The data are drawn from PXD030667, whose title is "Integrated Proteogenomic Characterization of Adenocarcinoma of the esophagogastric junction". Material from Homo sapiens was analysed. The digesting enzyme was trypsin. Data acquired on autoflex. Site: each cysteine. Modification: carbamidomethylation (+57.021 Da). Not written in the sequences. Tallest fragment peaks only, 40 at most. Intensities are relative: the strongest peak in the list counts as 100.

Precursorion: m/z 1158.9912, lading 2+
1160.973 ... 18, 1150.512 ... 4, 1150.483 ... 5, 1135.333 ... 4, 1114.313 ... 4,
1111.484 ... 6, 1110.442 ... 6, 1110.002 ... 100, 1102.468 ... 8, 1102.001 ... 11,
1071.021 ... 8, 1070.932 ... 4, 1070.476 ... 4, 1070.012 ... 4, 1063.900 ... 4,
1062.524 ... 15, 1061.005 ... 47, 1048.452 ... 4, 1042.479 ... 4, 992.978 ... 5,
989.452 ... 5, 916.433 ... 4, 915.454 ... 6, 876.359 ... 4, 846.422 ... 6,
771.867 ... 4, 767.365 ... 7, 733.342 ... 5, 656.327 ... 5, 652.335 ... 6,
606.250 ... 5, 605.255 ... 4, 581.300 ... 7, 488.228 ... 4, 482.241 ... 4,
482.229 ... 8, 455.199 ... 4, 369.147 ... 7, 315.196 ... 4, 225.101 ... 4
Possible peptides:
1. HSSGIVADLS[Phospho]EQS[Phospho]LKDGEER - very strong, 99%
Mods: phosphorylation on S10 and phosphorylation on S13; Formula: C88H147N27O42P2; Calculated monoisotopic mass: 2315.9672 Da; Error: +0.3 ppm; Share of listed intensity explained: 43%; Cleavages seen: 9 of 19; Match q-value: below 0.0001; From protein: Protein phosphatase 1 regulatory subunit 7 (PPP1R7, Q15435); Taxon: Homo sapiens; Neutral mass: 2315.968 Da
What each peak is: 225.101 is b2 | 369.147 is b4 | 482.241 is b5 | 581.300 is b6 | 605.255 is y5 | 652.335 is b7 | 733.342 is y6 | 767.365 is b8 | 846.422 is y7 | 915.454 is y8-H3PO4 | 1110.002 is prec-H3PO4^2 | 1150.483 is prec-NH3^2